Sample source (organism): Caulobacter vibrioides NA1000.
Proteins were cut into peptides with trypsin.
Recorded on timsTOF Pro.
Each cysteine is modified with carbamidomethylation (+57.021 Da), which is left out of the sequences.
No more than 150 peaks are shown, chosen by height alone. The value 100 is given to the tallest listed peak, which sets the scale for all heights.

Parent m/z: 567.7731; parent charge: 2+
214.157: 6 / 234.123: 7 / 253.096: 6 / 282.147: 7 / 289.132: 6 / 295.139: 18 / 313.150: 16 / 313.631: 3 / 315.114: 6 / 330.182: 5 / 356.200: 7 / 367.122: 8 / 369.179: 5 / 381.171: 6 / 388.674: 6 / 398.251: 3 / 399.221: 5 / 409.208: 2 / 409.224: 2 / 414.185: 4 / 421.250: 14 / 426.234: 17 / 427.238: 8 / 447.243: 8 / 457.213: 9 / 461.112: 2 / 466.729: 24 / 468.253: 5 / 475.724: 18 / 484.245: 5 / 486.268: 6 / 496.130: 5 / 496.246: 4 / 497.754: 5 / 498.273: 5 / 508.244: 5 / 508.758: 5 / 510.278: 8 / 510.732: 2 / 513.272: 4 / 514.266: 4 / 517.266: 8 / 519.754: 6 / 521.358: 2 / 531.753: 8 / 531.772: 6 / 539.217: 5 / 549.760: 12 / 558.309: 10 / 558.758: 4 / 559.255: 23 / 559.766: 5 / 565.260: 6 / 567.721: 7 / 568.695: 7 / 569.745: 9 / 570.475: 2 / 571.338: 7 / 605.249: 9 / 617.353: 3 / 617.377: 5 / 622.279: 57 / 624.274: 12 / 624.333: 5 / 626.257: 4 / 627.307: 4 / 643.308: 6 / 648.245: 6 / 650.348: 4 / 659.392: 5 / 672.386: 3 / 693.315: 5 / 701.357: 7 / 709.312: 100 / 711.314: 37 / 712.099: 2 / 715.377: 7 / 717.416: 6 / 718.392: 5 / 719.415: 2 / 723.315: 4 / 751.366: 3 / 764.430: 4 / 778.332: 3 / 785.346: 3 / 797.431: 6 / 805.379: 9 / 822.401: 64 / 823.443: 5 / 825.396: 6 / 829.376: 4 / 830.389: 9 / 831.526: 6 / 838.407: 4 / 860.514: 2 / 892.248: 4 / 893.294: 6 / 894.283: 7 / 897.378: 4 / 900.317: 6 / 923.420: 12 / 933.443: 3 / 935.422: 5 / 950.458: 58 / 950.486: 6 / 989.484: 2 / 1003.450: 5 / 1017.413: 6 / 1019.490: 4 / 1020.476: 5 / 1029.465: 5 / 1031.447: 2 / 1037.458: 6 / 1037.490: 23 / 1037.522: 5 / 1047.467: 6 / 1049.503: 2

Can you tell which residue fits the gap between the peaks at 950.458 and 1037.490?
The difference is 87.032, which corresponds to serine (S), residue mass 87.032.

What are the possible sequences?
1. PSQLSGGMAMR: firm, 99%

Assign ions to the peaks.
289.132 (y_2-NH3); 295.139 (b_3-H2O); 313.150 (b_3); 409.208 (b_4-NH3); 426.234 (b_4); 427.238 (b_4 isotope); 466.729 (y_9-H2O(2+)); 475.724 (y_9(2+)); 496.246 (b_5-NH3); 508.244 (y_4); 510.732 (y_10-NH3(2+)); 513.272 (b_5); 558.758 (precursor-H2O(2+)); 559.255 (precursor-NH3(2+)); 565.260 (y_5); 605.249 (y_6-NH3); 622.279 (y_6); 627.307 (b_7); 709.312 (y_7); 805.379 (y_8-NH3); 822.401 (y_8); 829.376 (b_9); 933.443 (y_9-NH3); 950.458 (y_9); 1019.490 (y_10-H2O); 1020.476 (y_10-NH3); 1037.490 (y_10)

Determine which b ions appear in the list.
b3, b4, b5, b7 and b9.

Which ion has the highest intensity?
What appears at m/z 709.312 is y_7, namely the last 7 residues (SGGMAMR), charge 1+.

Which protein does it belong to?
Maltose/maltodextrin transport ATP-binding protein malK (malK, A0A0H3C9U1), residues 125 to 135.

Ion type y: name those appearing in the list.
y4, y5, y6, y7, y8, y9 and y10.